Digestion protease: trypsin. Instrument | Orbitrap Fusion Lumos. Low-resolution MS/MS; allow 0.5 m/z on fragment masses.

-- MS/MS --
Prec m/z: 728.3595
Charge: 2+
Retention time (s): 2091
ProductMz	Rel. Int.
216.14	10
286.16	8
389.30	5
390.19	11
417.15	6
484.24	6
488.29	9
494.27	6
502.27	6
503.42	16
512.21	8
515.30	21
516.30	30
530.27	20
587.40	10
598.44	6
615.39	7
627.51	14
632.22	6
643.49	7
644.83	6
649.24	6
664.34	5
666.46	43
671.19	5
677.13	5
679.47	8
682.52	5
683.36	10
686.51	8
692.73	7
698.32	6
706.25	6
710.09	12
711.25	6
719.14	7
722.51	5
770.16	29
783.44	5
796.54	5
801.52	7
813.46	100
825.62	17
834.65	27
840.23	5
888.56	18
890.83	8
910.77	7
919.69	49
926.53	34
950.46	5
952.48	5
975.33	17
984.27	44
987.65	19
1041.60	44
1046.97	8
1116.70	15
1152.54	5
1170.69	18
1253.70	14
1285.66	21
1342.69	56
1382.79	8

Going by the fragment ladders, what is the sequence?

Precursor m/z 728.3595 at 2+ works out to 1454.704 Da neutral mass.

y series, C-terminal end first, starting from the mass of water plus a proton (19.018):
y ion 390.19: +371.17 = an unassigned stretch
y ion 503.42: +113.23 = L/I
y ion 666.46: +163.04 = Y
y ion 813.46: +147.00 = F
y ion 926.53: +113.07 = L/I
y ion 1041.60: +115.07 = D
y ion 1170.69: +129.09 = E
y ion 1285.66: +114.97 = D
y ion 1342.69: +57.03 = G
The whole peptide (MH+) lies 113.02 above the last y ion, matching L/I

b-ion ladder, read starting at the N-terminus, from a single proton (1.007):
b ion 286.16: +285.15 = a mass that would fit E + R, or V + W
b ion 530.27: +244.11 = a mass that would fit D + E, or F + P, or L/I + M, or M(+15.99) + P

Together the steps give LGDEDLFYL{371.17}, with each open stretch written as its mass. Each L may be isoleucine.

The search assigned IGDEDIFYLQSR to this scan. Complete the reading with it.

371.17 Da is QSR, whose residues add up to 371.192.
Whole peptide: calculated 1454.704 Da, measured 1454.704.

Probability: 99%
Marked peaks: 813.46 -> y6 | 1342.69 -> y11 | 1041.60 -> y8 | 666.46 -> y5 | 926.53 -> y7 | 1285.66 -> y10 | 530.27 -> b5 | 1170.69 -> y9 | 503.42 -> y4 | 1253.70 -> a11 | 390.19 -> y3 | 286.16 -> b3 | 512.21 -> b5-H2O | 615.39 -> a6 | 502.27 -> a5 | 1152.54 -> y9-H2O | 796.54 -> y6-NH3